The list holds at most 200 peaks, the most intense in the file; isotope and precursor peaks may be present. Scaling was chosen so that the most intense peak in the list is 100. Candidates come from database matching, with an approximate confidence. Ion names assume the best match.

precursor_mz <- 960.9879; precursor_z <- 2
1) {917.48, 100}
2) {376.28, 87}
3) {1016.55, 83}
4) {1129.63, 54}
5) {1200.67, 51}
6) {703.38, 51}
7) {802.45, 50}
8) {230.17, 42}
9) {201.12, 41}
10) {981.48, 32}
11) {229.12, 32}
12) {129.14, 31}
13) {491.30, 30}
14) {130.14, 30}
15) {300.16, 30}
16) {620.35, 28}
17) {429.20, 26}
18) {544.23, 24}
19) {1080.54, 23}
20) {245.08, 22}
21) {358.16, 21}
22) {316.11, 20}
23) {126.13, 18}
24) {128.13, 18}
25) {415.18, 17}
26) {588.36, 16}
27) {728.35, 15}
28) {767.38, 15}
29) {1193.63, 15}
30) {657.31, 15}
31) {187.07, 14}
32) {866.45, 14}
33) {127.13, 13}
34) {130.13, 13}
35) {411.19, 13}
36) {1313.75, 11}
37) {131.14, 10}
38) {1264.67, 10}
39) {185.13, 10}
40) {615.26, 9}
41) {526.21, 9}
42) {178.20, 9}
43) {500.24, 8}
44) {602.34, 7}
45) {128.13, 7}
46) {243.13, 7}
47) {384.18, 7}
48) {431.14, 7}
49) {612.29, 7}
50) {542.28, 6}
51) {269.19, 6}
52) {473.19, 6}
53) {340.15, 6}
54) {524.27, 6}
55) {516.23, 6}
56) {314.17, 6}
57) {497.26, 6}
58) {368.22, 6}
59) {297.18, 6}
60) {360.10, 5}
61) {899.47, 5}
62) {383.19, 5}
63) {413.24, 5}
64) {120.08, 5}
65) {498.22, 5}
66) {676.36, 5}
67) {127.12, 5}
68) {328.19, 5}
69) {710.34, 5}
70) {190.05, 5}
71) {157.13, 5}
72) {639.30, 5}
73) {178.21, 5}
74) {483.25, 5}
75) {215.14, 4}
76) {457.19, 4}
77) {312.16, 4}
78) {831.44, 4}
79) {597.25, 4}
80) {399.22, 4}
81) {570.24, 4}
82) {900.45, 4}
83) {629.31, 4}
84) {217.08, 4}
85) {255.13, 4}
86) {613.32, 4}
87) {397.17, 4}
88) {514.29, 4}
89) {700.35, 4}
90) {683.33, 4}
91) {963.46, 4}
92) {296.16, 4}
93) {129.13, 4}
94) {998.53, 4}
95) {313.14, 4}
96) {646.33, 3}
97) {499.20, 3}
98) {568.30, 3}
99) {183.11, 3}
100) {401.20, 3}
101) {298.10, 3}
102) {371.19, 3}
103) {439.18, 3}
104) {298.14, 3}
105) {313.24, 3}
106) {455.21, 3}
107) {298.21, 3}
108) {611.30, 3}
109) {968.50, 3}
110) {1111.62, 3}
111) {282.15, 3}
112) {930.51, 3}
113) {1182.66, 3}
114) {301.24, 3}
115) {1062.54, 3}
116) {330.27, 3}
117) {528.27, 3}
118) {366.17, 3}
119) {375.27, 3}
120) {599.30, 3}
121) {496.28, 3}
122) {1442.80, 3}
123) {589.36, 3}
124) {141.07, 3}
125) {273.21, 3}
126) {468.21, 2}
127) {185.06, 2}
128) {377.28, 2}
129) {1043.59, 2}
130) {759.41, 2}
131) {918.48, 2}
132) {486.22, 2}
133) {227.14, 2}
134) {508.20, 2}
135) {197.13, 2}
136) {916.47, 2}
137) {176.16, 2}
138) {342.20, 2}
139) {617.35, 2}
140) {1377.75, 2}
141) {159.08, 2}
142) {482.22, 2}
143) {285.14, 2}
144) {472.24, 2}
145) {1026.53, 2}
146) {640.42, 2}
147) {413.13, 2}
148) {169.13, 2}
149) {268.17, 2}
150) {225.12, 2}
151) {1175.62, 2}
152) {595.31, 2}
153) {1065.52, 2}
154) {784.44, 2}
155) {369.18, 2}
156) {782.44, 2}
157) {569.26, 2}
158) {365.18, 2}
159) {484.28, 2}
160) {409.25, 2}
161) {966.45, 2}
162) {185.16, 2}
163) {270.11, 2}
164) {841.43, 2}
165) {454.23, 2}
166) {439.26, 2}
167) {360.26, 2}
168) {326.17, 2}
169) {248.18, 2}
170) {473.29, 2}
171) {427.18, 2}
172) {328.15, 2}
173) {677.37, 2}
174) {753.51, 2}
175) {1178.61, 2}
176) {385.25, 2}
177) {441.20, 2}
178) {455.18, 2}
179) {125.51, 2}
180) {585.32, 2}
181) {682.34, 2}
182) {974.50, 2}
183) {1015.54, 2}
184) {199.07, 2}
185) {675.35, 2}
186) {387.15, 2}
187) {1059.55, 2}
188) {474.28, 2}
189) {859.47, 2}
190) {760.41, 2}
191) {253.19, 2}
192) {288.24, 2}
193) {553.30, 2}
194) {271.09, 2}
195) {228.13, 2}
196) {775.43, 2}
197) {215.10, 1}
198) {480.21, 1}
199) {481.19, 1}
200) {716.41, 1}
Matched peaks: 376.28 y1 +K[TMT6plex] | 491.30 y2 +D | 620.35 y3 +E | 767.38 y4 +M[Oxidation] | 866.45 y5 +V | 981.48 y6 +D | 1080.54 y7 +V | 1193.63 y8 +L | 1264.67 y9 +A | 1377.75 y10 +L | 229.12 b2 +DL | 300.16 b3 +A | 415.18 b4 +D | 544.23 b5 +E | 657.31 b6 +L | 728.35 b7 +A | 841.43 b8 +L | 473.29 y2-H2O | 474.28 y2-NH3 | 602.34 y3-H2O | 703.38 y4-CH4SO | 802.45 y5-CH4SO | 917.48 y6-CH4SO | 963.46 y6-H2O | 1016.55 y7-CH4SO | 1062.54 y7-H2O | 1129.63 y8-CH4SO | 1175.62 y8-H2O | 1200.67 y9-CH4SO | 1313.75 y10-CH4SO | 1442.80 y11-CH4SO | 282.15 b3-H2O | 397.17 b4-H2O | 526.21 b5-H2O | 639.30 b6-H2O | 710.34 b7-H2O | 201.12 a2 | 516.23 a5 | 629.31 a6 | 700.35 a7 | 296.16 ELA-H2O internal | 298.10 ADE-H2O internal | 298.21 LAL internal | 314.17 ELA internal | 316.11 ADE internal | 328.19 LVD internal | 340.15 DEL-H2O internal | 358.16 DEL internal | 399.22 ALVD internal | 429.20 LADE internal | 230.17 tag ion | 126.13 reporter ion | 127.12 reporter ion | 127.13 reporter ion | 128.13 reporter ion | 128.13 reporter ion | 129.13 reporter ion | 129.14 reporter ion | 130.13 reporter ion | 130.14 reporter ion | 131.14 reporter ion | 377.28 y1 13C | 918.48 y6-CH4SO 13C
Best match: DLADELALVDVM[Oxidation]EDK[TMT6plex] (confidence 0.99)
Modified residues: oxidation on M12 and a TMT 6/10/11-plex tag on K15 | Theoretical neutral mass: 1919.9601 Da | Precursor error: +0.6 ppm | Intensity explained: 71% | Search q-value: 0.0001 | From protein: L-lactate dehydrogenase A chain (Ldha, P06151) | Position in protein: 43-57 | Neutral mass: 1919.961 Da

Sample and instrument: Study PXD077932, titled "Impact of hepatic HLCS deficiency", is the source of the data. Sample species: Mus musculus. Recorded for this sample: run type: fraction series; material: liver; genotype: Hlcs floxed; time: 24 h fasted; tmt mix: eGFP-injected control and iCre-injected Hlcs liver knockout; fraction: 11. The protease used was trypsin. Instrument: Orbitrap Fusion Lumos, HCD.